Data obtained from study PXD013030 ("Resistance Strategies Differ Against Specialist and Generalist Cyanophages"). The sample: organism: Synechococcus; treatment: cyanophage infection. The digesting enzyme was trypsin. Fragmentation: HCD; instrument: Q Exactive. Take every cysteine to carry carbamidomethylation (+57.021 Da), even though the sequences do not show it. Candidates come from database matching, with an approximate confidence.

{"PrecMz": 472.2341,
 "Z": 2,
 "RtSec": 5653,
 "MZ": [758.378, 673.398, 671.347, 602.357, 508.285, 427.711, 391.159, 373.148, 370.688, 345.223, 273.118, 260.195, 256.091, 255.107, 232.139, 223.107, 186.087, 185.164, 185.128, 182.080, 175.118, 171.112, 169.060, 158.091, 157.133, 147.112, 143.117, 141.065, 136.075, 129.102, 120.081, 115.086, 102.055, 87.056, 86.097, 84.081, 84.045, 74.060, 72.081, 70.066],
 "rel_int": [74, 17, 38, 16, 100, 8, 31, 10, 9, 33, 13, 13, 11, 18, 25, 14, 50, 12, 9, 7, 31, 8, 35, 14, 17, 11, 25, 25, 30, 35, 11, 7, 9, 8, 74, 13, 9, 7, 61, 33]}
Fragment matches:
y4+ 508.29
y6+ 758.38
imm(L/I) 86.10
b2+ 186.09
y5+ 671.35
b2-NH3+ 169.06
y3+ 345.22
y1+ 175.12
imm(Y) 136.08
int. LG-CO 143.12
y2+ 232.14
b3-H2O+ 255.11
a2+ 158.09
b3+ 273.12
b3-NH3+ 256.09
y6-H2O++ 370.69
y7-H2O++ 427.71
int. LG 171.11
imm(N) 87.06
Matches:
* ANSYYLGR (prob. 99%)
Mods: none
Share of listed intensity explained: 62%
Cleavages seen: 6 of 7
Measured neutral mass: 942.454 Da